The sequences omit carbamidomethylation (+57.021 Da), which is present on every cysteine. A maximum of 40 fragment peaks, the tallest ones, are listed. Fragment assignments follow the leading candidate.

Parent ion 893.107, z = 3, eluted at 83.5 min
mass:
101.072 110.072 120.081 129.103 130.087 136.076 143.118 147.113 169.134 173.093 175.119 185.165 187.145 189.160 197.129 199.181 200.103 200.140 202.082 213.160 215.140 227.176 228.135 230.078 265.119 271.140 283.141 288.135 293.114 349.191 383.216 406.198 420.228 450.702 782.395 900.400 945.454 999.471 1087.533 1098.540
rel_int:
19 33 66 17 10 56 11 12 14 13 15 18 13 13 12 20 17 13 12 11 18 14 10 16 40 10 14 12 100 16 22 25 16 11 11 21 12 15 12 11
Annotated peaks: 293.114: b(2), 120.081: F immonium, 136.076: Y immonium, 265.119: a(2), 110.072: H immonium, 406.198: b(3), 383.216: y(3), 900.400: y(7), 185.165: internal IV-CO, 999.471: y(8), 175.119: y(1), 200.140: internal NL-CO, 450.702: y(7)^2+, 213.160: internal IV, 1098.540: y(9), 228.135: internal NL, 271.140: internal VGN
Likeliest peptide: YEIVGNLGEGTFGK(+114.04)VVECLDHAR
Probability correct: 0.90
PTMs: a diglycine remnant of ubiquitin on K14 | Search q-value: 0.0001 | Protein match: Dual specificity protein kinase CLK3 (CLK3, P49761) | Species: Homo sapiens | Neutral mass: 2676.299 Da

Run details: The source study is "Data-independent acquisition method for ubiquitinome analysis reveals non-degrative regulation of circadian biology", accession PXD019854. Material from Homo sapiens was analysed. Sample details: strain: U2OS; material: cells; treatment: MG132 (proteasome inhibitor); dose: 10 µM; time: 4 h; medium: DMEM with 10% fetal bovine serum; extract: diGly (K-ε-GG) antibody enrichment; fraction: pool P1. Digestion was done with trypsin. Spectra from Q Exactive, fragmentation method HCD.